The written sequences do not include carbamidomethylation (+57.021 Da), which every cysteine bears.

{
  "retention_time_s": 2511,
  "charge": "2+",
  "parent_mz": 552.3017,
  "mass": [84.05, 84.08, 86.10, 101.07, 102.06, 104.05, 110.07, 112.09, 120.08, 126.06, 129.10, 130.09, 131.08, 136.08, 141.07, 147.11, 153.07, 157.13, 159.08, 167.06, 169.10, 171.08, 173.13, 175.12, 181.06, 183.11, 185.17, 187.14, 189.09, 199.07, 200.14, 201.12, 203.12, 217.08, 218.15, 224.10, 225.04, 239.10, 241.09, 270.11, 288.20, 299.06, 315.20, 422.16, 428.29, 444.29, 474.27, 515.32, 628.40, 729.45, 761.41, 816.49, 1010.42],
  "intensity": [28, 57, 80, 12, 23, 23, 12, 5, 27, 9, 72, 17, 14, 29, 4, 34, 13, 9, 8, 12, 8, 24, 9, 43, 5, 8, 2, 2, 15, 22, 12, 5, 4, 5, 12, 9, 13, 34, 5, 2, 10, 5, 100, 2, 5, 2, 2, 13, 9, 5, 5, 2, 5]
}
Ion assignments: y1 = 147.11, y2 = 218.15, y3 = 315.20, y4 = 428.29, y5 = 515.32, y6 = 628.40, y7 = 729.45, y8 = 816.49, b2 = 217.08, y1-H2O = 129.10, y1-NH3 = 130.09, y2-H2O = 200.14, y2-NH3 = 201.12, b2-H2O = 199.07, b3-H2O = 270.11, a1 = 102.06, a2 = 189.09, Imm-E-H2O = 84.05, Imm-K-NH3 = 84.08, Imm-L/I = 86.10
Potential peptides:
  ESASTLSLPAK (prob. 99%)
Modified residues: none
Molecular formula: C47H82N12O18
Calculated monoisotopic mass: 1102.5870 Da
Intensity explained: 58%
Cleavages seen: 9 of 10
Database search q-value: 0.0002
Protein: (thale cress) hypothetical protein (At5g18970, A0A178UJQ5)
Location: 41-51
Protein's organism: Arabidopsis thaliana
Stretches of unproven order: E1-S2

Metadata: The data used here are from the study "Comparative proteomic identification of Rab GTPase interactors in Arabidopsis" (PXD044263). Derived from Arabidopsis thaliana. Recorded for this sample: strain: Col-0; material: roots; treatment: naphthyl acetic acid; dose: 5 µM; time: 3 days after treatment (17 days growth); medium: 0.3x Murashige and Skoog, 1% sucrose, liquid; extract: anti-GFP co-immunoprecipitation of crosslinked microsomes. Digestion of the proteins employed trypsin. Spectra were acquired on Q Exactive.